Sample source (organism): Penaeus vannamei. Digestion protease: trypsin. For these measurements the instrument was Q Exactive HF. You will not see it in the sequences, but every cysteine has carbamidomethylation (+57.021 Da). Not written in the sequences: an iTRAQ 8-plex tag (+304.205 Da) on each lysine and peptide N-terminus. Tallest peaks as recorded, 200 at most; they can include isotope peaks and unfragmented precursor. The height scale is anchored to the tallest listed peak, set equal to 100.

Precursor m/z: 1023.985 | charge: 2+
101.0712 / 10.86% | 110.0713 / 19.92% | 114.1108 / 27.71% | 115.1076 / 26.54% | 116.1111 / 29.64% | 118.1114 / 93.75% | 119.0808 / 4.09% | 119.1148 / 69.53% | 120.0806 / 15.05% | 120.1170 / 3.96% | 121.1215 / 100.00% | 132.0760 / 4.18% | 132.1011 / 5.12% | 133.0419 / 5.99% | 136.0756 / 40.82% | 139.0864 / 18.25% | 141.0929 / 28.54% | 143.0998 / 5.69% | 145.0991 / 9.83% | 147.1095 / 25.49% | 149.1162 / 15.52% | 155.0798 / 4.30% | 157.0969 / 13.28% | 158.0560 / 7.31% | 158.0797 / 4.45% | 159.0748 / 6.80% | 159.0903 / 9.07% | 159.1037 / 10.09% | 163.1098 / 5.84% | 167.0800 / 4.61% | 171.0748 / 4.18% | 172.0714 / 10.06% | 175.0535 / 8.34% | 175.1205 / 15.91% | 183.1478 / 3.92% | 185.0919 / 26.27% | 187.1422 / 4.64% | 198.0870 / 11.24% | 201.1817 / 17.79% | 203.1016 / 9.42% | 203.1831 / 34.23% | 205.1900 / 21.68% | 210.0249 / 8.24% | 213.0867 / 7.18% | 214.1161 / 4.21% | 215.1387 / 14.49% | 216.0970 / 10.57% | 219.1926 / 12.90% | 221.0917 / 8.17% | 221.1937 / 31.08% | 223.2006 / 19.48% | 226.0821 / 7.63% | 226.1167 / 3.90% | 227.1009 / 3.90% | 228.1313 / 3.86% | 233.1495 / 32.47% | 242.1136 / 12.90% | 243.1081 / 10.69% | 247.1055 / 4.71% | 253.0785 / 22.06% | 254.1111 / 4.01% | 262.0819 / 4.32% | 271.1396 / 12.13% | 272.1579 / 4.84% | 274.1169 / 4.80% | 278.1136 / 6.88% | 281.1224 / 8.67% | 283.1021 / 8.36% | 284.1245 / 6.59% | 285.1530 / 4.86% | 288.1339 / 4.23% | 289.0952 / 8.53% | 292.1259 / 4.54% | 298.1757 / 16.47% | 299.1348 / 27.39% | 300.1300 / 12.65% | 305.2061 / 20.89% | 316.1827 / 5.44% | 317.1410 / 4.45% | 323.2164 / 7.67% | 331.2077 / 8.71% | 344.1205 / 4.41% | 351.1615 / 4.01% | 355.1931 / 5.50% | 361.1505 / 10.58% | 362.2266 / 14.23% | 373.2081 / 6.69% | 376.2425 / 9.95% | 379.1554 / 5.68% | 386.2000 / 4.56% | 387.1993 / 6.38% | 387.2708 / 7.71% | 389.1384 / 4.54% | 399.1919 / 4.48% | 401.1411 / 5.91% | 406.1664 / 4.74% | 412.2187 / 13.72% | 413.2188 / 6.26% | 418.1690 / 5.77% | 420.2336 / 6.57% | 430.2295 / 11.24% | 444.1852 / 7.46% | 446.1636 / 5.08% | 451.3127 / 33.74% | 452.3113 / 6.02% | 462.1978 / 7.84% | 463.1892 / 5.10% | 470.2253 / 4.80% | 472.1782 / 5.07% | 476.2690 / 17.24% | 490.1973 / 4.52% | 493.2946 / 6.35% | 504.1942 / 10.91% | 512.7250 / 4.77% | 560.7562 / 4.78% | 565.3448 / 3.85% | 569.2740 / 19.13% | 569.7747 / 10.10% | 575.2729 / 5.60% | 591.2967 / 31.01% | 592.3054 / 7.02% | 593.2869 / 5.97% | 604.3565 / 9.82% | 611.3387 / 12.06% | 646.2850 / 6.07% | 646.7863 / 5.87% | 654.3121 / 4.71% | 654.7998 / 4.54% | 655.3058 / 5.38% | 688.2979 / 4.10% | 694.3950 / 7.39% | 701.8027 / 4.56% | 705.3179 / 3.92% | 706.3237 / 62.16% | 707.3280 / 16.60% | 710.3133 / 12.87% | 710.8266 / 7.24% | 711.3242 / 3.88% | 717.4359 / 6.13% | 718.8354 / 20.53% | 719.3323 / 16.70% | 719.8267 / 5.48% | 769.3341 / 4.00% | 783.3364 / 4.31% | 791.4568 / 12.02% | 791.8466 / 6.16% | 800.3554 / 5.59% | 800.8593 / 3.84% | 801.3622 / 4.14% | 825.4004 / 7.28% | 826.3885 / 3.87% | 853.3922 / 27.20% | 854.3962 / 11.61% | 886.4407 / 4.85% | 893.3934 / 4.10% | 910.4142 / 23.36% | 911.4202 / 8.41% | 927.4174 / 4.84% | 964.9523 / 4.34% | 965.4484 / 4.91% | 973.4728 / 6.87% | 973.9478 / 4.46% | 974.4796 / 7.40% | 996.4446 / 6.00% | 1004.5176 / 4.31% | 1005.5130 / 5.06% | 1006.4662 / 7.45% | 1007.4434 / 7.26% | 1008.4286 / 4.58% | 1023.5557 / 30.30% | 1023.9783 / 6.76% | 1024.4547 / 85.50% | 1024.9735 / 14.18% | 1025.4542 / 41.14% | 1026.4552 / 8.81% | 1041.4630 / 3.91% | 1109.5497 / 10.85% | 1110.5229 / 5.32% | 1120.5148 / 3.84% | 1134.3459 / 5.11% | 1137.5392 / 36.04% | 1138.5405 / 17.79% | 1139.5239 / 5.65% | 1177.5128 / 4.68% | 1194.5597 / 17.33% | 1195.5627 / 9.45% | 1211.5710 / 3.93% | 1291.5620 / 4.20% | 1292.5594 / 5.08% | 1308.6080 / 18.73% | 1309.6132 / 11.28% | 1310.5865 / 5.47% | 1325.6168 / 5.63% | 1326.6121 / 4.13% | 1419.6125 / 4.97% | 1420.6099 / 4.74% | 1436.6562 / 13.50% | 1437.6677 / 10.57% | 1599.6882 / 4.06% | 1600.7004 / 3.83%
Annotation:
* 101.07 = immonium Q
* 114.11 = reporter ion
* 115.11 = reporter ion
* 116.11 = reporter ion
* 118.11 = reporter ion
* 119.11 = reporter ion
* 120.12 = reporter ion
* 121.12 = reporter ion
* 132.10 = y(1)
* 136.08 = immonium Y
* 198.09 = int GGT-18
* 215.14 = y(2)-18
* 216.10 = int GGT
* 233.15 = y(2)
* 278.11 = int YGG
* 285.15 = int GNL
* 300.13 = int GNQ
* 316.18 = y(3)-18
* 317.14 = int GGTT
* 362.23 = b(1)
* 373.21 = y(4)-18
* 379.16 = int YGGT
* 406.17 = int NQY
* 430.23 = y(5)-18
* 463.19 = int GNQY
* 476.27 = b(2)
* 591.30 = b(3)
* 592.31 = b(3) isotope
* 593.29 = y(6)-18
* 706.32 = b(4)
* 707.33 = b(4) isotope
* 825.40 = a(5)
* 853.39 = b(5)
* 854.40 = b(5) isotope
* 893.39 = b(6)-17
* 910.41 = b(6)
* 911.42 = b(6) isotope
* 1006.47 = y(10)-17
* 1023.98 = prec^2
* 1109.55 = a(8)
* 1120.51 = b(8)-17
* 1137.54 = b(8)
* 1138.54 = b(8) isotope
* 1194.56 = b(9)
* 1195.56 = b(9) isotope
* 1291.56 = b(10)-17
* 1292.56 = b(10)-17 isotope
* 1308.61 = b(10)
* 1309.61 = b(10) isotope
* 1436.66 = b(11)
* 1437.67 = b(11) isotope
Top candidate: GNDDFGNLGNQYGGTTL - high, 99%
PTMs: only the fixed ones | Molecular formula: C80[13C]7H131N24[15N]O32 | Calculated monoisotopic mass: 2045.9597 Da | Explained intensity: 40% | Bonds covered: 12 of 16 | Stretches of unproven order: N7-L8, Y12-T15